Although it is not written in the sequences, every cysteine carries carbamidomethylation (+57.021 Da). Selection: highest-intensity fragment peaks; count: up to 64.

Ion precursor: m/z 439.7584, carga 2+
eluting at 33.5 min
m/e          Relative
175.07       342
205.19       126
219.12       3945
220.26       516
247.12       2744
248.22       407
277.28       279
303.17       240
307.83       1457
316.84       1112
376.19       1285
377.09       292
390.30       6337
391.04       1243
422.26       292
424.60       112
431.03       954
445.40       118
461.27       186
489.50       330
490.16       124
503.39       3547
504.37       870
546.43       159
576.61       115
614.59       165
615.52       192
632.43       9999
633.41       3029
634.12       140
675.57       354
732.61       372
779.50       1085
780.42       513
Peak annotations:
| m/z | ion |
|---|---|
| 175.07 | y1 |
| 303.17 | y2 |
| 390.30 | y3 |
| 503.39 | y4 |
| 632.43 | y5 |
| 316.84 | y5++ |
| 779.50 | y6 |
| 247.12 | b2 |
| 376.19 | b3 |
| 489.50 | b4 |
| 307.83 | y5-H2O++ |
| 219.12 | a2 |
| 431.03 | parent-H2O++ |
| 377.09 | b3 iso1 |
| 504.37 | y4 iso1 |
| 633.41 | y5 iso1 |
| 780.42 | y6 iso1 |
Possible identities:
  VFEISKR: 99%
Chemical formula: C40H67N11O11
Error: +0.1 ppm
Bond coverage: 6 of 6
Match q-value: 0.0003
From protein: Leucine dehydrogenase (HNR31_000140, A0A7V9Z3N7)
Residues whose order the peaks leave open: none

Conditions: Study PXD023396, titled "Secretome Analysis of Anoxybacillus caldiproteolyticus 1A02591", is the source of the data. The sample material stems from Thermaerobacillus caldiproteolyticus. The sample was digested using trypsin. Recorded with CID fragmentation (instrument: LTQ Orbitrap Elite). Low-resolution MS/MS; allow 0.5 m/z on fragment masses.